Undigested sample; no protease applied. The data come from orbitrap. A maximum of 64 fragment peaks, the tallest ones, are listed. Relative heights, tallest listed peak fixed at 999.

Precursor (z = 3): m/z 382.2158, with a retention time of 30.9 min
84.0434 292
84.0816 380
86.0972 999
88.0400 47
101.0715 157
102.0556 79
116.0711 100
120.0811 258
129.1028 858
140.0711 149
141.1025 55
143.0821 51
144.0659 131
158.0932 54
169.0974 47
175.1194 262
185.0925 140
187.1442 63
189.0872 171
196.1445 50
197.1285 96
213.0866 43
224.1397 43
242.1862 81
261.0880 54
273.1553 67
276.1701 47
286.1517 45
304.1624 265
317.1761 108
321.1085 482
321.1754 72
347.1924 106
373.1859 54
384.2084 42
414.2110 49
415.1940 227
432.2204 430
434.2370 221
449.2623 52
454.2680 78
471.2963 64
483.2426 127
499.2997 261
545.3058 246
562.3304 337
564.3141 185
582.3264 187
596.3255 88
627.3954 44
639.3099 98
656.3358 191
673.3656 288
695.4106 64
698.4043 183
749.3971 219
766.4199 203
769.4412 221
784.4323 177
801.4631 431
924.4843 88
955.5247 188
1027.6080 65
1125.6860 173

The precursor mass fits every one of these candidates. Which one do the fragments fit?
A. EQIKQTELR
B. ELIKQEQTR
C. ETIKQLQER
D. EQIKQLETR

C

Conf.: 0.99
Annotation: 84.04: immonium E-H2O | 84.08: immonium K-NH3 | 86.10: immonium L/I | 101.07: immonium Q | 102.06: a1 | 158.09: y1-NH3 | 175.12: y1 | 213.09: b2-H2O | 242.19: internal-IK | 273.16: y4++ | 286.15: y2-H2O | 304.16: y2 | 414.21: y3-H2O | 415.19: y3-NH3 | 432.22: y3 | 449.26: y7-NH3++ | 454.27: b4-H2O | 471.30: internal-TIKQ | 499.30: y8-H2O++ | 545.31: y4 | 582.33: b5-H2O | 656.34: y5-NH3 | 673.37: y5 | 695.41: b6-H2O | 784.43: y6-NH3 | 801.46: y6